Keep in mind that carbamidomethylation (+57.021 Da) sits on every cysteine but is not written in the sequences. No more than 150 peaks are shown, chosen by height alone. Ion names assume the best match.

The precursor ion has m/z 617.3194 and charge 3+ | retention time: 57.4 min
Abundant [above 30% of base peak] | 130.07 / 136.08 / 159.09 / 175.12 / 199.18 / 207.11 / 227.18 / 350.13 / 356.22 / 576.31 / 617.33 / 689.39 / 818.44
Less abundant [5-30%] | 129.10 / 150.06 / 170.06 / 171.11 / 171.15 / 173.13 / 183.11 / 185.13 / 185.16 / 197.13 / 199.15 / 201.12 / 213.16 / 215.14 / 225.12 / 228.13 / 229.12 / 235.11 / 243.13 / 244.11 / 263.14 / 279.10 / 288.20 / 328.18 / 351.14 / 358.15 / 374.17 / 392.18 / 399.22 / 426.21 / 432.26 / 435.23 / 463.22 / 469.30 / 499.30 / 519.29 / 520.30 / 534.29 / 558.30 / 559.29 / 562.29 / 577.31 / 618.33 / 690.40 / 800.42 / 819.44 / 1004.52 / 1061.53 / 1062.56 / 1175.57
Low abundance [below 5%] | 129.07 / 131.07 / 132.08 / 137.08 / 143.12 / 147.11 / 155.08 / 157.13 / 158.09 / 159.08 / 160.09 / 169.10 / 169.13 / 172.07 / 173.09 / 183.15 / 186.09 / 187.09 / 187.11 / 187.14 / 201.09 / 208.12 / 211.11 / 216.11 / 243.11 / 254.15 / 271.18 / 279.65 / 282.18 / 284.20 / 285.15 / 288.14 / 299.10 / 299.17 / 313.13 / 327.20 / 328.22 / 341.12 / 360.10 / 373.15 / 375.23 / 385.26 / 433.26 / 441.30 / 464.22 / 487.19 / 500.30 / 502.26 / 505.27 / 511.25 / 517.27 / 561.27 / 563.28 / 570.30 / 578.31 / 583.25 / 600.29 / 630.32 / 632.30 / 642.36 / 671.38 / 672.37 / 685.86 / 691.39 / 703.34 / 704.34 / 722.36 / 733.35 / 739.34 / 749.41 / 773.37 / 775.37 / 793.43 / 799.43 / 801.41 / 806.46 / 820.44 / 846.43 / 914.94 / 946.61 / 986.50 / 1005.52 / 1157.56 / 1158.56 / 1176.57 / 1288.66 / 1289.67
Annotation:
immonium Y	136.08
immonium Y iso1	137.08
internal LG-CO	143.12
y1-NH3	158.09
immonium W	159.09
immonium W iso1	160.09
internal LG	171.11
internal NG	172.07
internal SI-CO	173.13
y1	175.12
internal SI-H2O	183.11
internal LV-CO	185.16
internal SI	201.12
a2	207.11
a2 iso1	208.12
internal LV	213.16
internal EL-CO	215.14
internal GW-CO	216.11
internal EL-H2O	225.12
internal LN	228.13
internal DL	229.12
b2	235.11
internal EL	243.13
internal GW	244.11
y2-NH3	271.18
internal YD	279.10
y6-H2O 2+	279.65
internal LNG	285.15
y2	288.20
internal VLN	327.20
internal DLV	328.18
b3	350.13
b3 iso1	351.14
internal NGW	358.15
internal GWE	373.15
y3	375.23
internal YDL	392.18
y4	432.26
y4 iso1	433.26
b4	463.22
b4 iso1	464.22
internal NGWE	487.19
y5-NH3	502.26
y5	519.29
y5 iso1	520.30
a5	534.29
y6-H2O	558.30
y6-NH3	559.29
b5	562.29
y6	576.31
y6 iso1	577.31
y6 iso2	578.31
y7-H2O	671.38
y7-NH3	672.37
y13-NH3 2+	685.86
y7	689.39
y7 iso1	690.40
y7 iso2	691.39
y15-H2O 2+	799.43
y8-H2O	800.42
y8-NH3	801.41
y8	818.44
y8 iso1	819.44
y8 iso2	820.44
b8	846.43
y9-H2O	986.50
y9	1004.52
y10	1061.53
y11-H2O	1157.56
y11-NH3	1158.56
y11	1175.57
y11 iso1	1176.57
y12	1288.66
y12 iso1	1289.67
ID: AYDLVLNGWELGSGSIR
Certainty: near certain
Elemental formula: C83H128N22O26; Precursor mass error: -0.3 ppm; Matched intensity: 60%; Backbone bonds with an ion: 15 of 16; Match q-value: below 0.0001; Source protein: Aspartate--tRNA(Asp/Asn) ligase (aspS, Q0RRF5); Protein's organism: Frankia alni; Precursor neutral mass: 1848.936 Da; Order not shown by the fragments: A1-Y2

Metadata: The sample analysed here came from Frankia alni ACN14a. Recorded for this sample: strain: ACN14a. Digestion protease: trypsin. Mass spectrometer used: Q Exactive.